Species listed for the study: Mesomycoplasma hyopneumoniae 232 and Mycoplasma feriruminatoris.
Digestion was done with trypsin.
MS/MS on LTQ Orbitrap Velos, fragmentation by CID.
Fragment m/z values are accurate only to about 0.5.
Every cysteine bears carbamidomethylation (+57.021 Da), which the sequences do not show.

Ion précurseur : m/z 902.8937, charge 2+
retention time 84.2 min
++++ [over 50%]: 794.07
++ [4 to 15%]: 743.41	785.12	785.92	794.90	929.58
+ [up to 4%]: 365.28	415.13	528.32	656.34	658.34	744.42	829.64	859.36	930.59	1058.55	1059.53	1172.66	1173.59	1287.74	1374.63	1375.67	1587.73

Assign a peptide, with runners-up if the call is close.
FAPDSDNEWSQYFAK (near certain)

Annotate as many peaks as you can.
365.28 -> y3 | 528.32 -> y4 | 656.34 -> y5 | 743.41 -> y6 | 929.58 -> y7 | 1058.55 -> y8 | 1172.66 -> y9 | 1374.63 -> y11 | 794.07 -> y13++ | 829.64 -> y14++ | 1587.73 -> b13 | 785.12 -> y13-H2O++ | 859.36 -> b8-NH3 | 744.42 -> y6 isotope | 930.59 -> y7 isotope | 1059.53 -> y8 isotope | 1173.59 -> y9 isotope | 1375.67 -> y11 isotope